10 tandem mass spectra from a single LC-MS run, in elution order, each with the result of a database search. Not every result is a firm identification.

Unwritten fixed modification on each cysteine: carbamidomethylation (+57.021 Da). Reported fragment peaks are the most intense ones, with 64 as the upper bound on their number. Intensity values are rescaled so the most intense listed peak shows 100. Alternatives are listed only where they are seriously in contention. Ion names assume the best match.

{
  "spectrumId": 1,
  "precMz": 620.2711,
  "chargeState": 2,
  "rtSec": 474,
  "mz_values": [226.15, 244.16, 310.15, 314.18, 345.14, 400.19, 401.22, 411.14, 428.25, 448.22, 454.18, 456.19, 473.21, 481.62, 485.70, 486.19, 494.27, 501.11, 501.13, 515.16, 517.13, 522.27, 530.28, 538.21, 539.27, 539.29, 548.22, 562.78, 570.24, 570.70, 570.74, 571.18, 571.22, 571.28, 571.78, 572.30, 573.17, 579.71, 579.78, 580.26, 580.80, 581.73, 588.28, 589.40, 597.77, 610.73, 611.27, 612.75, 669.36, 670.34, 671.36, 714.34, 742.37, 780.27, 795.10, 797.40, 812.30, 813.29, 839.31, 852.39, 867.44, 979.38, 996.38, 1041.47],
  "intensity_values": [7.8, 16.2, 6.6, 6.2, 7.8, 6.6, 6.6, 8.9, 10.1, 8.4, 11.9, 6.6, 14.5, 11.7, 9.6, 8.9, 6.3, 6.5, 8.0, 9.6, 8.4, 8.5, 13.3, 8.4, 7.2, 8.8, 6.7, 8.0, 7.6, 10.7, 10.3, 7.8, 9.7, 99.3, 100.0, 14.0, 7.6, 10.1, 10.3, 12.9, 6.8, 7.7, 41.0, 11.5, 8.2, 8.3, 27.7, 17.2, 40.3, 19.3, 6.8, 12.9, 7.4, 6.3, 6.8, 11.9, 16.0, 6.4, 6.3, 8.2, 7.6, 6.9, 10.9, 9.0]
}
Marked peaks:
571.78	precursor-H3PO4(2+)+i
571.28	precursor-H3PO4(2+)
588.28	precursor-CH4SO(2+)
669.36	y7
611.27	precursor-H2O(2+)
812.30	b7
473.21	b4-H3PO4
572.30	y6
996.38	b9
428.25	y4
538.21	b10-H2O(2+)
Candidate: KM[+15.9949]S[+79.9663]QPGSPSPK [strong]

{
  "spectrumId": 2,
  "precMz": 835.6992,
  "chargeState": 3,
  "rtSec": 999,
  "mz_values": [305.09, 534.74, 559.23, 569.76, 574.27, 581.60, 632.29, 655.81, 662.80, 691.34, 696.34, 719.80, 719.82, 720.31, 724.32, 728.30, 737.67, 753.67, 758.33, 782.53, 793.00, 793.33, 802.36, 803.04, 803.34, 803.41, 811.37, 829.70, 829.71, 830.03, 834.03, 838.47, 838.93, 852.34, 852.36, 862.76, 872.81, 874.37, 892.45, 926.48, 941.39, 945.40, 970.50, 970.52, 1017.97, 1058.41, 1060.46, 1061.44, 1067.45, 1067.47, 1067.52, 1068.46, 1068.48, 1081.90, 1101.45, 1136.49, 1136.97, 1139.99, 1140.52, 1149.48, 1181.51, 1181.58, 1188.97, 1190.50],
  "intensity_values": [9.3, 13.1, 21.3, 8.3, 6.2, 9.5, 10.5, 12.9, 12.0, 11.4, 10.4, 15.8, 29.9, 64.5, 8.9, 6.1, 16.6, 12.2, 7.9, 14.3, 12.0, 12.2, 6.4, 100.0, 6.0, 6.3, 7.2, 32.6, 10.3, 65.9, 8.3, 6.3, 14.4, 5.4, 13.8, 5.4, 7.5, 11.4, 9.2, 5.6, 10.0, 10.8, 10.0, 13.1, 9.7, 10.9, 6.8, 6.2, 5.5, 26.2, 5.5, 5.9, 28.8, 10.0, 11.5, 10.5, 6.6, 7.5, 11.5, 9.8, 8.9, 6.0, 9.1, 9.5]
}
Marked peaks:
803.04	precursor-H3PO4(3+)
830.03	precursor-NH3(3+)
829.70	precursor-H2O(3+)
719.82	b15(2+)
1068.48	y11+i
1067.47	y11
559.23	b5
655.81	y13(2+)
793.00	y25(3+)
874.37	y18(2+)
945.40	y20(2+)
1136.49	b24(2+)
1017.97	y23-H3PO4(2+)
724.32	y14(2+)
758.33	b8
1139.99	y25-H3PO4(2+)
803.41	y9
Candidate: KDEGEGAAGAGDHKDPS[+79.9663]LGAGEAASK [moderate]; KDEGEGAAGAGDHKDPSLGAGEAAS[+79.9663]K [very weak]

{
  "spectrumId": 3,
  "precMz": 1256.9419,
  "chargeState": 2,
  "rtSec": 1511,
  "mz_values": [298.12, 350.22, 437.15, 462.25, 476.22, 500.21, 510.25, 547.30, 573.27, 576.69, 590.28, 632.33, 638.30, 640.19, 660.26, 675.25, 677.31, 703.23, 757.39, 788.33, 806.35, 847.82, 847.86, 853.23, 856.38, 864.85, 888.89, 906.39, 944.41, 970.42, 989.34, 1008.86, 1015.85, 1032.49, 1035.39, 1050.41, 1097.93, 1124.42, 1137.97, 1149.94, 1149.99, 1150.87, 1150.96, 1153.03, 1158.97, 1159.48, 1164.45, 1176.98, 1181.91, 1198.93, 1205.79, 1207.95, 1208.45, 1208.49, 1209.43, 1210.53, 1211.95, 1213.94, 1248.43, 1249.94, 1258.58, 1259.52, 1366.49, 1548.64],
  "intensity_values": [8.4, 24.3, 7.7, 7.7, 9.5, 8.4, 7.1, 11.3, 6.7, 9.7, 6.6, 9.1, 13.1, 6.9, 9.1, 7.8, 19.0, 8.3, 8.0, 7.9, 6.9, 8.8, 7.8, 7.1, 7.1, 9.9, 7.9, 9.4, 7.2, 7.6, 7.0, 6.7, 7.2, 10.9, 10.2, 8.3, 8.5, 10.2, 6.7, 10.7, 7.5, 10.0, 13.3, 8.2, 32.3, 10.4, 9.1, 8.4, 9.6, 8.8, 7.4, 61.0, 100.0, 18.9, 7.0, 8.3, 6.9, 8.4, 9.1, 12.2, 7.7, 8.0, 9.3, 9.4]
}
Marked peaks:
1208.45	precursor-H3PO4(2+)+i
1207.95	precursor-H3PO4(2+)
350.22	b3
677.31	y6
638.30	b5
1150.87	y18(2+)
1248.43	precursor-NH3(2+)
1050.41	y9
788.33	y7-H2O
510.25	b4
806.35	y7
590.28	y5
Candidate: VLHCQFS[+79.9663]DNS[+79.9663]DDEESEGQEK [strong]

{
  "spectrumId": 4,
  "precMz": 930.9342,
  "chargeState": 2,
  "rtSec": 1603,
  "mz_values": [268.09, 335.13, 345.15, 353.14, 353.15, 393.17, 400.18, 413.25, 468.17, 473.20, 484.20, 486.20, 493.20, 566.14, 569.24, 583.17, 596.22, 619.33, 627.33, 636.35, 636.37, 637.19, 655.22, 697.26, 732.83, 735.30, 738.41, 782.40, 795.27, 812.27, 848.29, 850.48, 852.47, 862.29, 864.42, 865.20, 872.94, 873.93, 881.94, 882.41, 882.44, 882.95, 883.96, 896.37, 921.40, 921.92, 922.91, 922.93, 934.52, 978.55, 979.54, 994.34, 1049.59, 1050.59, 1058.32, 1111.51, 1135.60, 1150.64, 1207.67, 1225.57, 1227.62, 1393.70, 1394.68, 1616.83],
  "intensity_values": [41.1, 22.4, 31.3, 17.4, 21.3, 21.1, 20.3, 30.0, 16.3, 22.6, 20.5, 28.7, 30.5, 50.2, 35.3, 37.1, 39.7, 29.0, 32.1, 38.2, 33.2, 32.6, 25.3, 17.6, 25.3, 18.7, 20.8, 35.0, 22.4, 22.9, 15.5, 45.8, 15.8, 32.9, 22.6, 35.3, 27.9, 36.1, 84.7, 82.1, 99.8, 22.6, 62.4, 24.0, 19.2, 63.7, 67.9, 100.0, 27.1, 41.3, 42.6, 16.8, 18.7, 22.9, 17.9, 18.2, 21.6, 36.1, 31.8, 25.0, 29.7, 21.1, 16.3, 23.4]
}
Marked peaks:
882.44	precursor-H3PO4(2+)+i
881.94	precursor-H3PO4(2+)
921.92	precursor-H2O(2+)
566.14	b5-NH3
850.48	y7
979.54	y9+i
978.55	y9
636.35	y5
583.17	b5
1150.64	y11
782.40	y16-H3PO4(2+)
637.19	b6-NH3
1207.67	y12
619.33	y5-NH3
812.27	b8
1050.59	y10+i
795.27	b8-NH3
1393.70	y14
1049.59	y10
994.34	b11-NH3
Candidate: QAS[+79.9663]TDAGTAGALTPQHVR [weak]; QAST[+79.9663]DAGTAGALTPQHVR [weak]

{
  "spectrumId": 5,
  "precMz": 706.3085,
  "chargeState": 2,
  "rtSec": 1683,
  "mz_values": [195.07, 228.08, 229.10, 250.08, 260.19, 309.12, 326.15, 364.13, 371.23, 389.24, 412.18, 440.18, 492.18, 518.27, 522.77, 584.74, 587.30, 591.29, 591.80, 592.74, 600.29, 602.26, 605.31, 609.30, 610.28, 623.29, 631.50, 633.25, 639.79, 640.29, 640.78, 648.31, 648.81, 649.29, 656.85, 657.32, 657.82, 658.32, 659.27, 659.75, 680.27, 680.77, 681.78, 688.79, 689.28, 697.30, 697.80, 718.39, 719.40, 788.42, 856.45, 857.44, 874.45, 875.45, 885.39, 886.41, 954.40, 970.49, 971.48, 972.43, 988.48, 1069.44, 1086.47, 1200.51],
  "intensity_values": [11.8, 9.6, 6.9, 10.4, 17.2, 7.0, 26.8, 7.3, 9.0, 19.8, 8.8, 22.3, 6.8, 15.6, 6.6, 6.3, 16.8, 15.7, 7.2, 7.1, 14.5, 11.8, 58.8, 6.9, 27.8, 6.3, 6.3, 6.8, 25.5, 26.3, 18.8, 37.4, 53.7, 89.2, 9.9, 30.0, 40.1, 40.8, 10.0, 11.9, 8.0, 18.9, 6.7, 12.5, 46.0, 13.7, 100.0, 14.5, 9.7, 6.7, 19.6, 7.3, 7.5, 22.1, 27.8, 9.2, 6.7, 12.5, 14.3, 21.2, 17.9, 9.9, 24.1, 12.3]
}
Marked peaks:
697.80	precursor-NH3(2+)
649.29	y11(2+)
605.31	y5
658.32	precursor-H3PO4(2+)+2i
657.82	precursor-H3PO4(2+)+i
657.32	precursor-H3PO4(2+)
885.39	y7
326.15	b3
640.29	y11-H2O(2+)
1086.47	y9
440.18	b4
972.43	y8
389.24	y3
640.78	y11-NH3(2+)
988.48	y9-H3PO4
260.19	y2
587.30	y5-H2O
518.27	y4
718.39	y6
600.29	y11-H3PO4(2+)
697.30	precursor-H2O(2+)
1200.51	y10
195.07	b2-NH3
1069.44	y9-NH3
371.23	y3-H2O
874.45	y8-H3PO4
309.12	b3-NH3
954.40	y8-H2O
Candidate: NPNNSS[+79.9663]LSEEIK [strong]; NPNNS[+79.9663]SLSEEIK [very weak]

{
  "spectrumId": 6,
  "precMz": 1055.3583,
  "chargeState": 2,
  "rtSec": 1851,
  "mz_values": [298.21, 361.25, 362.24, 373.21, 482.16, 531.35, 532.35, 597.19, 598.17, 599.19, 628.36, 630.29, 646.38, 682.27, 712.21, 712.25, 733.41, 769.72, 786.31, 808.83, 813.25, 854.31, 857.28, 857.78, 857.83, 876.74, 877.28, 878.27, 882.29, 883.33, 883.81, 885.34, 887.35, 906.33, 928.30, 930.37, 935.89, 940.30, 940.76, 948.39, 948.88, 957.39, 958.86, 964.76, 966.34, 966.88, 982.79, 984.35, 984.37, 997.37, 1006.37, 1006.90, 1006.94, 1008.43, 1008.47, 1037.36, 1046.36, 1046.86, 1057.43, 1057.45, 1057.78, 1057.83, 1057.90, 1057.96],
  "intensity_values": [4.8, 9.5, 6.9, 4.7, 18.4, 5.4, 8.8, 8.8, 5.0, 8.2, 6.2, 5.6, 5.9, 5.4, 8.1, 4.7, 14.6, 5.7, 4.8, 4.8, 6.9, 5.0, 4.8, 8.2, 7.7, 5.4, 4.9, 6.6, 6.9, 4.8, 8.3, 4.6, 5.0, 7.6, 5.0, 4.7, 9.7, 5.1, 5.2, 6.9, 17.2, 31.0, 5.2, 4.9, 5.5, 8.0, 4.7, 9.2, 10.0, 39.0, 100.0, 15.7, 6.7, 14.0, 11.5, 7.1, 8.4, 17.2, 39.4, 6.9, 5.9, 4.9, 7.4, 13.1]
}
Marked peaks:
1006.37	precursor-H3PO4(2+)
482.16	b5
1046.86	precursor-NH3(2+)
733.41	y7
361.25	y3
597.19	b6
1046.36	precursor-H2O(2+)
712.21	b7
813.25	b8
882.29	b9-H3PO4
628.36	y6-H2O
646.38	y6
769.72	b15-H3PO4(2+)
531.35	y5
883.33	y15(2+)
Candidate: GGDDHDDTS[+79.9663]DS[+79.9663]DSDGLTLK [strong]; GGDDHDDT[+79.9663]SDS[+79.9663]DSDGLTLK [very weak]

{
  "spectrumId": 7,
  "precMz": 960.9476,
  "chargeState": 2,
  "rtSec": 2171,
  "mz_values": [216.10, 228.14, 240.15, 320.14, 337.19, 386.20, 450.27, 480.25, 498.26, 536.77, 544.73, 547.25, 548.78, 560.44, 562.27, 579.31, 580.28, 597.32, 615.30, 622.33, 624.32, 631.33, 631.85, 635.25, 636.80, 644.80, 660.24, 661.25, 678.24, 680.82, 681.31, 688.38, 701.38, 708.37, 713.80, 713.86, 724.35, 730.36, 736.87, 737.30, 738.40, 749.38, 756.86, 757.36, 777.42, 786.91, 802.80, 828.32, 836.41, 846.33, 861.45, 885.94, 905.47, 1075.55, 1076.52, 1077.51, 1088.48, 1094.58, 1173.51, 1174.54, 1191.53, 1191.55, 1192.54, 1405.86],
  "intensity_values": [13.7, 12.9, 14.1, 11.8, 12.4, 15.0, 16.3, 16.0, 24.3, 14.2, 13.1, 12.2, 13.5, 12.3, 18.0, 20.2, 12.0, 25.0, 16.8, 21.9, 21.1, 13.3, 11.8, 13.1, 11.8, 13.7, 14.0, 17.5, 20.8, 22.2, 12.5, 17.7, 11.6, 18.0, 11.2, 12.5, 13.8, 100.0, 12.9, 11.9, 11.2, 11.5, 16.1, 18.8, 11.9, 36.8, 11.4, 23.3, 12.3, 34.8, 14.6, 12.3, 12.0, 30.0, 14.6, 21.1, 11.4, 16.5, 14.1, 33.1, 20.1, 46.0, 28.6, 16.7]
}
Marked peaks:
730.36	y7
1192.54	b12+i
597.32	internal PAIESV
1191.53	b12
562.27	y5
615.30	y6-H2O
386.20	b4
1173.51	b12-H2O
216.10	internal GSA
644.80	b13(2+)
631.33	b14-H3PO4(2+)
736.87	b15(2+)
777.42	b8-H3PO4
320.14	y3
Candidate: SAVQKPPS[+79.9663]TGSAPAIESVD [moderate]; SAVQKPPST[+79.9663]GSAPAIESVD [very weak]; SAVQKPPSTGS[+79.9663]APAIESVD [very weak]

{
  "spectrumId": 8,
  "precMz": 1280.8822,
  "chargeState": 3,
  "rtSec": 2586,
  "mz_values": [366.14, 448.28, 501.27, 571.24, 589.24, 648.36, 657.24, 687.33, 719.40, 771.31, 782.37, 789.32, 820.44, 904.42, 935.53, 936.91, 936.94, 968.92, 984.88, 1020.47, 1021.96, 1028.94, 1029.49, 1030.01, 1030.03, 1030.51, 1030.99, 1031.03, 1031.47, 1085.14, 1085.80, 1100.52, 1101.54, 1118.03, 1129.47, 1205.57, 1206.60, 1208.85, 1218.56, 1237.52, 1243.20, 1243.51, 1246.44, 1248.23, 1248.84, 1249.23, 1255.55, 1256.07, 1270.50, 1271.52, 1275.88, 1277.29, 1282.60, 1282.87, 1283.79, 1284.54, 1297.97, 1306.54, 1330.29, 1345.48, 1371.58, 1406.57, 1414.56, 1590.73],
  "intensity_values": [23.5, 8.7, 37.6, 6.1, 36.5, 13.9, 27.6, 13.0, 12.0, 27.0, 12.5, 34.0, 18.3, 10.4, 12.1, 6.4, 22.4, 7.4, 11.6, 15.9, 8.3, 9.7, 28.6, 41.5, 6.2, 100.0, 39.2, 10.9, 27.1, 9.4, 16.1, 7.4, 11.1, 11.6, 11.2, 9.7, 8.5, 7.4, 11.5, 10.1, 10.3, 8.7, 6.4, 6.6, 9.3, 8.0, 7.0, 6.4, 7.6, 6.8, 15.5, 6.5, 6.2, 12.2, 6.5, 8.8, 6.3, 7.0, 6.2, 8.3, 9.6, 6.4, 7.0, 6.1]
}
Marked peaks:
501.27	y5
589.24	b6
1029.49	y11
936.94	y19(2+)
687.33	y7
984.88	b20(2+)
1118.03	y23(2+)
1100.52	y12
1208.85	y37(3+)
1248.23	precursor-H3PO4(3+)
1406.57	b28(2+)
571.24	b6-H2O
1590.73	y16
Candidate: DTGSEVPSGSGHGPCT[+79.9663]PPPAPANFEDVAPTGSGEPGATR [very weak]; DTGSEVPSGS[+79.9663]GHGPCTPPPAPANFEDVAPTGSGEPGATR [very weak]; DTGSEVPS[+79.9663]GSGHGPCTPPPAPANFEDVAPTGSGEPGATR [very weak]

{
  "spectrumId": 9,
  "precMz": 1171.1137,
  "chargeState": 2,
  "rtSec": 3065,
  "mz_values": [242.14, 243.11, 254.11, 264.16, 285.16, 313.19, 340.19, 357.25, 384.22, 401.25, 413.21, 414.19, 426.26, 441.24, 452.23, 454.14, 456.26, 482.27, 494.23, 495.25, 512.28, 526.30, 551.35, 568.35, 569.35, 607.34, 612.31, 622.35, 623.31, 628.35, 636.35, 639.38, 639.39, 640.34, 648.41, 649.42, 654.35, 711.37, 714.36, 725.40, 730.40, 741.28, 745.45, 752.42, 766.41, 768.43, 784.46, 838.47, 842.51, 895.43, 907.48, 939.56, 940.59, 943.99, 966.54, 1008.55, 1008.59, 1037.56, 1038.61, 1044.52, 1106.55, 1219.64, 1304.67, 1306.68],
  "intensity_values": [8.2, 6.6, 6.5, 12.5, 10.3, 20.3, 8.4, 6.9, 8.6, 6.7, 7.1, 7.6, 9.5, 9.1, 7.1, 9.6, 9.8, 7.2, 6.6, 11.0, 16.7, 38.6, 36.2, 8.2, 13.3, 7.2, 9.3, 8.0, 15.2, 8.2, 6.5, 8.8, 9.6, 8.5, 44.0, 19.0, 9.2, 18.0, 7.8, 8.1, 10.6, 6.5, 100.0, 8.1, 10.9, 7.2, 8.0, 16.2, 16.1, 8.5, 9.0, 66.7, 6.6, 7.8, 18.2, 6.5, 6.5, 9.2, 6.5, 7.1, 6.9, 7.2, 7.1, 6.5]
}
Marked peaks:
745.45	y7
939.56	y9
648.41	y6
526.30	b6
551.35	y5
313.19	internal ALQ
966.54	b10
838.47	b9
842.51	y8
1037.56	b11
639.38	b7
622.35	b7-NH3
943.99	y18(2+)
1304.67	y12
357.25	y3
1106.55	y10
1008.59	y10-H3PO4
Candidate: AAALQALQAQAPTS[+79.9663]PPPPPPPLK [very strong]

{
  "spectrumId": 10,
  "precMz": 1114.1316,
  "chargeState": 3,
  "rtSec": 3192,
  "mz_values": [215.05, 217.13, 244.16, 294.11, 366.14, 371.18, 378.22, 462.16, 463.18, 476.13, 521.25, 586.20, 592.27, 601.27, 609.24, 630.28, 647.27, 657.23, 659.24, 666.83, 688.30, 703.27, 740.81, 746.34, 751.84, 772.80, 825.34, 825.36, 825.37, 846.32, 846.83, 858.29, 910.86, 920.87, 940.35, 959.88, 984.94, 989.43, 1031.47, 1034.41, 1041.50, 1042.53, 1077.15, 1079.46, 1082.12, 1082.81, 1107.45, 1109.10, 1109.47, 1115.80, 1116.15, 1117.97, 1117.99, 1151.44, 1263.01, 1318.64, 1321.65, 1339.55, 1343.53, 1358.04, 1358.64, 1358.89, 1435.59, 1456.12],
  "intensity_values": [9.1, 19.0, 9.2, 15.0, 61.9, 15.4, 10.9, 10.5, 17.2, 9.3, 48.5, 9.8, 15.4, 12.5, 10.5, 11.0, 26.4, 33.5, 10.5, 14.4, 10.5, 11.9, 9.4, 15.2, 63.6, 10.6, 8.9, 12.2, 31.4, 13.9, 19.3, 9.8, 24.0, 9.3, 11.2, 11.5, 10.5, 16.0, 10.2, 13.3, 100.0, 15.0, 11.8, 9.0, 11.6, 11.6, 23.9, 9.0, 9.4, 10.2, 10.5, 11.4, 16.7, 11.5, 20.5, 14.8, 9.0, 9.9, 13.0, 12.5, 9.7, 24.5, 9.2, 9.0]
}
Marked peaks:
1041.50	y9
751.84	y13(2+)
521.25	y9(2+)
825.37	y14(2+)
647.27	y5
910.86	b17-H2O(2+)
1107.45	b11
846.83	b16(2+)+i
592.27	y10-H2O(2+)
746.34	y6
846.32	b16(2+)
601.27	y10(2+)
959.88	b18-NH3(2+)
772.80	b15-H2O(2+)
Candidate: [+42.0106]-ASSSGSS[+79.9663]PRPAPDENEFPFGCPPTVCQDPK [very weak]; [+42.0106]-ASSS[+79.9663]GSSPRPAPDENEFPFGCPPTVCQDPK [very weak]; [+42.0106]-ASSSGS[+79.9663]SPRPAPDENEFPFGCPPTVCQDPK [very weak]; [+42.0106]-ASS[+79.9663]SGSSPRPAPDENEFPFGCPPTVCQDPK [very weak]

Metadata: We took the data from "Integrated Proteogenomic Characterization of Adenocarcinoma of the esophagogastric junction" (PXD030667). Species of origin: Homo sapiens. Proteolytic enzyme: trypsin. What were the spectra measured on? autoflex.